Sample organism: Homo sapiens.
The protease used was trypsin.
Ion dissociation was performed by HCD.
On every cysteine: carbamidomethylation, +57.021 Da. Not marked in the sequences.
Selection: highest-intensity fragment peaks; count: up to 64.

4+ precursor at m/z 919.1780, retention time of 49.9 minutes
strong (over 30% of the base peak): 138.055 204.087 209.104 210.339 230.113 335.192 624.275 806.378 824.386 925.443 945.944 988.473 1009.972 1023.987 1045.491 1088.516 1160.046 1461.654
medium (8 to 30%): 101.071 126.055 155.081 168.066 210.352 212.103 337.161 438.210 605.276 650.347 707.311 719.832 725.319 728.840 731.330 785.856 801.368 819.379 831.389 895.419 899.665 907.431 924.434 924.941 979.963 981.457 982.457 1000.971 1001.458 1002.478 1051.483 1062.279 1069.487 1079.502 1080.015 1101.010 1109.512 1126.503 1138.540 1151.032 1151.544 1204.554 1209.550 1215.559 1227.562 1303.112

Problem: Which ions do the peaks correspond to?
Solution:
y3+ +TSK: 335.192
y11+: 1204.554
y13+ +EQ: 1461.654
y13++: 731.330
y15++ +TV: 831.389
y16++ +Q: 895.419
y17++ +T: 945.944
y18++ +A: 981.457
y19++ +G: 1009.972
y20++ +A: 1045.491
y21++ +Q: 1109.512
y22++ +T: 1160.046
y25++ +GTQ: 1303.112
y32+++: 1079.502
b2+ +AH: 209.104
b3+ +Q: 337.161
b4+ +T: 438.210
b6+ +GE: 624.275
b7+ +T: 725.319
b8+ +V: 824.386
b9+ +T: 925.443
b10+ +G: 982.457
b11+ +S: 1069.487
b12+ +G: 1126.503
b13+ +T: 1227.562
b15++ +QT: 728.840
y19-H2O++: 1000.971
y19-NH3++: 1001.458
y21-NH3++: 1101.010
y22-H2O++: 1151.032
y22-NH3++: 1151.544
y23-NH3++: 1215.559
b7-H2O+: 707.311
b8-H2O+: 806.378
b9-H2O+: 907.431
b11-H2O+: 1051.483
b13-H2O+: 1209.550
b13-H2O++: 605.276
b15-H2O++: 719.832
b17-H2O++: 819.379
internal-QT-H2O: 212.103
internal-QT: 230.113
imm. Q: 101.071

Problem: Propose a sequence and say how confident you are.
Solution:
  AHQTGETVTGSGTQTQAGATQTVEQDSSHQ[Deamidated]TGRTSK: 85%
  AHQTGETVTGSGTQTQAGATQTVEQ[Deamidated]DSSHQTGRTSK: 10%
  AHQTGETVTGSGTQTQAGATQTVEQDSSHQTGR[Deamidated]TSK: 5%
Same sequence; the site is what is uncertain.